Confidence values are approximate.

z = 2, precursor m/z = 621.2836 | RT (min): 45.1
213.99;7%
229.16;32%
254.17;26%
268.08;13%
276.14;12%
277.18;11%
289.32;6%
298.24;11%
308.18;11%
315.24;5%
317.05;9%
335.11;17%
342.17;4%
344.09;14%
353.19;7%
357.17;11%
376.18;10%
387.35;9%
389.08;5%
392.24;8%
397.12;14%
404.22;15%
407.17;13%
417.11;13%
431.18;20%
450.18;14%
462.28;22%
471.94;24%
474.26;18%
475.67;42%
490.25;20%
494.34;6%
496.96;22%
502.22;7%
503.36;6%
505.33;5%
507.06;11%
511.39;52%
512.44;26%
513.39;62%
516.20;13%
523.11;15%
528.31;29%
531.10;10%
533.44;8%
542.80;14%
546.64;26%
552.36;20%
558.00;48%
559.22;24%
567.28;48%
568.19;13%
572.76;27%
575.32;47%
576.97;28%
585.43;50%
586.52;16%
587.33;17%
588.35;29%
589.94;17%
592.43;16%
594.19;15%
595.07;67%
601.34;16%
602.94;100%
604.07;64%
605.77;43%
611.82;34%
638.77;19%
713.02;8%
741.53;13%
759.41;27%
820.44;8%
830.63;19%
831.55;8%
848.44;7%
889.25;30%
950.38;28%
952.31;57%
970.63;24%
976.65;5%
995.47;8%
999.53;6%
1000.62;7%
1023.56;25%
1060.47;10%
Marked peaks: none
Best match: no peptide assigned
Neutral mass: 1240.553 Da

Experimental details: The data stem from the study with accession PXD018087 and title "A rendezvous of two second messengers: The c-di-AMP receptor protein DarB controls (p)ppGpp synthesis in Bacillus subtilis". Sample source (organism): Bacillus subtilis subsp. subtilis str. 168. Conditions of this sample: strain: 168; material: affinity pull-down eluate; extract: SDS-PAGE gel band, in-gel trypsin digest. The proteins were cleaved with trypsin. Note that fragmentation was by CID. Expect fragment mass errors of up to 0.5 m/z.